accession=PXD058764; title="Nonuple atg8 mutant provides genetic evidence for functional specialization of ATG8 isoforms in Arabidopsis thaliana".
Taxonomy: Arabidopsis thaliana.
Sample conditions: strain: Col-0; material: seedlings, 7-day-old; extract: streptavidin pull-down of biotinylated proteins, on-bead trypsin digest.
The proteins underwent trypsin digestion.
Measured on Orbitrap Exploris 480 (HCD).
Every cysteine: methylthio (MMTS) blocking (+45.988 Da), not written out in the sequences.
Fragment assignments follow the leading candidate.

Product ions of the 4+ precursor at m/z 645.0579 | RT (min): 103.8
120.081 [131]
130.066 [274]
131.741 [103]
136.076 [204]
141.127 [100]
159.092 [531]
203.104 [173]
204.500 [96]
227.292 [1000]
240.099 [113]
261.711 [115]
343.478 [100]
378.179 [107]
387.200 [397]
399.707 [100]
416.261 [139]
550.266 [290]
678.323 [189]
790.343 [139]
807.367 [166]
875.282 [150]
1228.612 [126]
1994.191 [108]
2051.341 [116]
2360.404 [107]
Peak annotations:
| m/z | ion |
|---|---|
| 136.076 | imm. Y |
| 159.092 | imm. W |
| 203.104 | a(2) |
| 387.200 | y(3) |
| 550.266 | y(4) |
| 678.323 | y(5) |
| 790.343 | y(6)-NH3 |
| 807.367 | y(6) |
| 1228.612 | b(10) |
Sequence: TEEDILLREELDGWAEQYPDR (probable, 90%)
Chemical formula: C112H169N29O41
Calculated mass: 2576.2031 Da
Precursor error: -0.2 ppm
Bond coverage: 5 of 20
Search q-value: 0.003
Observed mass: 2576.202 Da
Order taken from the database: T1-E10, L11-A15, P19-R21